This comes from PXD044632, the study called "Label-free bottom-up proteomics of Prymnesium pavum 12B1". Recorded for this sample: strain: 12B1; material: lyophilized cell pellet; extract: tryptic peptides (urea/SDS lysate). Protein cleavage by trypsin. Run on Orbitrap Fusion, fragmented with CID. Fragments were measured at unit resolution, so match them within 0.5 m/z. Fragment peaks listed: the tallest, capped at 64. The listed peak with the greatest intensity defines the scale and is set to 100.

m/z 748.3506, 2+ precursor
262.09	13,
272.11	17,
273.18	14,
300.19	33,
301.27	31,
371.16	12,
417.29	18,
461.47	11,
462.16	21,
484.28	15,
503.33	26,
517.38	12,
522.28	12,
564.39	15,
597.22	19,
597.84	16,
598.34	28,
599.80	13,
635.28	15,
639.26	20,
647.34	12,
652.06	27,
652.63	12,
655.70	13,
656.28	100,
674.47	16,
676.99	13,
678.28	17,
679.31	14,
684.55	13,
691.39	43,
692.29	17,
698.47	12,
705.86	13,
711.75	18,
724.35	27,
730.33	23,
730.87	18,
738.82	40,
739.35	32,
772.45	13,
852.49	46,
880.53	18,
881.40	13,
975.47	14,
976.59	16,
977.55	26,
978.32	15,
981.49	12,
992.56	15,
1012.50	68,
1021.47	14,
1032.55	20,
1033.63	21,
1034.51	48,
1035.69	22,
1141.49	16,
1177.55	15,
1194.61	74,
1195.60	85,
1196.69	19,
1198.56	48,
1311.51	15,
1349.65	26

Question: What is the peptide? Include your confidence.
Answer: LALGEC(+57.02)GAC(+57.02)FNGVK
Confidence: 99%

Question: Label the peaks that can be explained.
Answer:
417.29	y4
484.28	b5
564.39	y5
599.80	y11^2+
656.28	y12^2+
724.35	y6
739.35	parent-H2O^2+
772.45	b8
852.49	y8
1012.50	y9
1141.49	y10
1198.56	y11
1311.51	y12
1349.65	b13

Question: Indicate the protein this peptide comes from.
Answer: 3-hydroxyacyl-[acyl-carrier-protein] dehydratase (AB1Y20_019445, A0AB34JR78), residues 587 to 600 (not unique: other genes encoding it, 1).

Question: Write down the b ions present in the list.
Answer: b5, b8 and b13.